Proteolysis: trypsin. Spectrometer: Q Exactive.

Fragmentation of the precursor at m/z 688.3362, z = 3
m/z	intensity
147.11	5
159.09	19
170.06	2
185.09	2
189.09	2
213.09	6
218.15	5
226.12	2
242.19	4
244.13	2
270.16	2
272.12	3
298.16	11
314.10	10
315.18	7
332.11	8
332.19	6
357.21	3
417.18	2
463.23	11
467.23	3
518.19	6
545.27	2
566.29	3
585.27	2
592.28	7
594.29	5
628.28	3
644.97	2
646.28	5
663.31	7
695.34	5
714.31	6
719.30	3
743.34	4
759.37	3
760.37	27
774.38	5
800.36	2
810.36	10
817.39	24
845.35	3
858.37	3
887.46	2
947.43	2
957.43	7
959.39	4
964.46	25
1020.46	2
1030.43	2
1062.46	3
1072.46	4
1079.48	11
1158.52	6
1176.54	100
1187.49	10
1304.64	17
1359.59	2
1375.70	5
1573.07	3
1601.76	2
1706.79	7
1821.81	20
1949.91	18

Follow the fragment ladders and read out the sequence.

Neutral mass 2061.987 Da (precursor m/z 688.3362, 3+).

Stepping through the y ions from the C-terminus, beginning from water plus a proton (19.018):
y1 147.11: +128.09 = K
y2 218.15: +71.04 = A
y3 332.19: +114.04 = N
y4 463.23: +131.04 = M
y5 592.28: +129.05 = E
y6 663.31: +71.03 = A
y7 760.37: +97.06 = P
y8 817.39: +57.02 = G
y9 964.46: +147.07 = F
y10 1079.48: +115.02 = D
y11 1176.54: +97.06 = P
y12 1304.64: +128.10 = K
y 1706.79: +402.15 = a stretch that the mass alone does not identify
y 1821.81: +115.02 = D
y 1949.91: +128.10 = K
From the last y ion to the intact peptide (MH+): 113.08 = L/I

b ions: N-terminus first, starting mass one proton (1.007):
b2 242.19: +241.18 = a gap, perhaps K + L/I
b3 357.21: +115.02 = D
b 759.37: +402.16 = a stretch that the mass alone does not identify
b 887.46: +128.09 = K

From these steps alone: LKD(402.16 Da)KPDFGPAEMNAK. Each L may be isoleucine.

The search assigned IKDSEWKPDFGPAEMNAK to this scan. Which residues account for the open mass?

Gap 402.16 -> SEW (402.154)
The whole peptide comes to 2061.983 Da, against 2061.987 measured.

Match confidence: 0.99
Peak identities: {"147.11": "y1", "159.09": "Imm-W", "185.09": "int PD-28", "213.09": "int PD", "218.15": "y2", "226.12": "int GPA", "242.19": "b2", "244.13": "int KD", "314.10": "int DSE-18", "315.18": "int WK", "332.11": "int DSE", "332.19": "y3", "357.21": "b3", "417.18": "int PDFG", "463.23": "y4", "518.19": "int DSEW", "585.27": "int PDFGPA", "592.28": "y5", "646.28": "y6-17", "663.31": "y6", "743.34": "y7-17", "759.37": "b6", "760.37": "y7", "800.36": "y8-17", "817.39": "y8", "887.46": "b7", "947.43": "y9-17", "964.46": "y9", "1062.46": "y10-17", "1079.48": "y10", "1158.52": "y11-18", "1176.54": "y11", "1304.64": "y12", "1706.79": "y15", "1821.81": "y16", "1949.91": "y17"}